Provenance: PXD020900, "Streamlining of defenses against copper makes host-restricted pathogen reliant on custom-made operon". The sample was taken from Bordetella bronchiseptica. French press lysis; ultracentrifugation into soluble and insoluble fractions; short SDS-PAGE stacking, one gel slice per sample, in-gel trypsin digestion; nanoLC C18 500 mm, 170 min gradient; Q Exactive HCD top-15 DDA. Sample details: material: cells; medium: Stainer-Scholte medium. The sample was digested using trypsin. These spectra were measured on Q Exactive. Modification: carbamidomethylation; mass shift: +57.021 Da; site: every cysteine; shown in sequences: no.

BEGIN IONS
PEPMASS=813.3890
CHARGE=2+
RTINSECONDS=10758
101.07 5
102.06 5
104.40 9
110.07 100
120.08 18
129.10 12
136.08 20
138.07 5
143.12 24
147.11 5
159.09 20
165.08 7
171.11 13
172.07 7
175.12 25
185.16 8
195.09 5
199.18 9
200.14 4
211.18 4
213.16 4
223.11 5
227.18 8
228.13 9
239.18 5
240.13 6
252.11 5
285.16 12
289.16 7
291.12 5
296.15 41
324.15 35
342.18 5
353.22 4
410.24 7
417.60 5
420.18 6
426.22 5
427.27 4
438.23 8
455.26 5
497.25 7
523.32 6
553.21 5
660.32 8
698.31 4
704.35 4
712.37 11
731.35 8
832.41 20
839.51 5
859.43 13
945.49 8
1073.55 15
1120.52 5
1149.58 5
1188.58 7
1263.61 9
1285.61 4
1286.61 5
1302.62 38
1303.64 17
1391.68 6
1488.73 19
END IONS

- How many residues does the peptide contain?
  Residues: 13.

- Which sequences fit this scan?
  HWNDTLFSFTTTR 0.99

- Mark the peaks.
  110.07 imm(H); 120.08 imm(F); 159.09 imm(W); 175.12 y1; 296.15 a2; 324.15 b2; 420.18 b3-H2O; 553.21 b4; 712.37 y6; 859.43 y7; 1073.55 y9; 1188.58 y10; 1285.61 y11-NH3; 1286.61 y11-NH3 iso1; 1302.62 y11; 1488.73 y12